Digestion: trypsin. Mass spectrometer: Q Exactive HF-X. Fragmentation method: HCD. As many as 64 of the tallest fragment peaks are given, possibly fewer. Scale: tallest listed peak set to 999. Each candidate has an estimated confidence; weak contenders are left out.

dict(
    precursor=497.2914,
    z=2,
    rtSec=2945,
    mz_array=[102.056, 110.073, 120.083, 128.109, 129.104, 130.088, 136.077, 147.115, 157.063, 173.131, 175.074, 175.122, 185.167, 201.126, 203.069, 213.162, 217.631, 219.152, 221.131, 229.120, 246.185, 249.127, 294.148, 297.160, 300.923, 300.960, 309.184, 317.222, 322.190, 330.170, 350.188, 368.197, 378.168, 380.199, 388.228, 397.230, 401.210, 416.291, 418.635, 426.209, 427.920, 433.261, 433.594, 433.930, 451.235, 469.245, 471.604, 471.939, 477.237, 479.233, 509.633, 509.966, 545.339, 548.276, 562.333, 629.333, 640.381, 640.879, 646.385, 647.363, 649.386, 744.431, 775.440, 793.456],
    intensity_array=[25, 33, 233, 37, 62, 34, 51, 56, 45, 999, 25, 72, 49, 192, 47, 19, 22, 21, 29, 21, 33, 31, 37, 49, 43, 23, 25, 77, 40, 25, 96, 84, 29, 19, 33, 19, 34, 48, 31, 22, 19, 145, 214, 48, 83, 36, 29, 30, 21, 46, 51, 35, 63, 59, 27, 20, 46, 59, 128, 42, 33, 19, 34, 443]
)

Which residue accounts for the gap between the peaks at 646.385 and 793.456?
Gap 147.071: phenylalanine (F), residue mass 147.068.

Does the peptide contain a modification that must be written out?
Negative.

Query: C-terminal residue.
That is lysine (K).

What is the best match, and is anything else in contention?
1. SIFTEVAVK: 99%

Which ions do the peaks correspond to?
147.115 is y1, 246.185 is y2, 317.222 is y3, 416.291 is y4, 545.339 is y5, 646.385 is y6, 793.456 is y7, 397.230 is y7(2+), 201.126 is b2, 129.104 is y1-18, 130.088 is y1-17, 775.440 is y7-18, 388.228 is y7-18(2+), 173.131 is a2, 221.131 is FT-28 internal, 229.120 is EV internal, 249.127 is FT internal, 330.170 is TEV internal, 378.168 is FTE internal, 401.210 is TEVA internal, 477.237 is FTEV internal, 102.056 is E immonium, 120.083 is F immonium

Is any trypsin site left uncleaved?
No site was missed.

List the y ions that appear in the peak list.
y1, y2, y3, y4, y5, y6 and y7.

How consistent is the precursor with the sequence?
Against the calculated m/z of 497.2844, the error is +14.1 ppm.